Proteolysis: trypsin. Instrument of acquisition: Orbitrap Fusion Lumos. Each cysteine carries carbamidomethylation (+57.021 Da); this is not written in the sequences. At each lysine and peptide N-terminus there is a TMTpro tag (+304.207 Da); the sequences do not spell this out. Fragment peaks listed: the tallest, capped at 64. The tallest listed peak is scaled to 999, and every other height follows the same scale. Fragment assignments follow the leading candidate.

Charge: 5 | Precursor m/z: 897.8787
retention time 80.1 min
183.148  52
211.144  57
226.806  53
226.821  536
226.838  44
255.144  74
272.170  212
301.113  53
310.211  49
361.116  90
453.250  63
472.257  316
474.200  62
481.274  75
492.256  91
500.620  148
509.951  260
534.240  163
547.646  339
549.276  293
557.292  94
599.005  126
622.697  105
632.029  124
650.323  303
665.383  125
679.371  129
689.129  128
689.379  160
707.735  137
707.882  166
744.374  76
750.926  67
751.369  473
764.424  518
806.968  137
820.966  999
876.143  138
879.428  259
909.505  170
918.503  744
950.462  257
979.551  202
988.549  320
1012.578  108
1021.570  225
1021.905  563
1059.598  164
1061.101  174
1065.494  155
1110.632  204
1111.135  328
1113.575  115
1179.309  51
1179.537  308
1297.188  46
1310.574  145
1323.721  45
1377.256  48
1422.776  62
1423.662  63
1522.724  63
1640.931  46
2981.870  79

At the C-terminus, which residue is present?
R, arginine.

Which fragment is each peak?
[(183.148, "int LP-28"), (211.144, "int LP"), (255.144, "y2-17"), (272.170, "y2"), (301.113, "int NDA"), (310.211, "int PIV"), (361.116, "int MND"), (453.250, "b9^3+"), (472.257, "b10^3+"), (474.200, "int LMND"), (481.274, "int PGVVQ"), (492.256, "y4"), (509.951, "b11^3+"), (534.240, "int PHNGQ"), (547.646, "b12^3+"), (549.276, "y5"), (599.005, "b14^3+"), (632.029, "b15^3+"), (650.323, "y6"), (679.371, "b9^2+"), (707.735, "b17^3+"), (707.882, "b10^2+"), (751.369, "y7"), (764.424, "b11^2+"), (820.966, "b12^2+"), (879.428, "y8"), (918.503, "b23^3+"), (950.462, "y9"), (988.549, "b25^3+"), (1021.570, "b26^3+"), (1021.905, "b26^3+ isotope"), (1061.101, "b17^2+"), (1065.494, "y10"), (1110.632, "b18^2+"), (1111.135, "b18^2+ isotope"), (1179.309, "b30^3+"), (1179.537, "y11"), (1310.574, "y12"), (1377.256, "b23^2+"), (1423.662, "y13"), (1522.724, "y14"), (1640.931, "b12")]

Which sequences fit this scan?
TTDRELLSHGLLPGVVQVPHNGQPIVLMNDAQTTGGYPR (very strong, 99%)

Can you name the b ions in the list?
b9, b10, b11, b12, b14, b15, b17, b18, b23, b25, b26 and b30.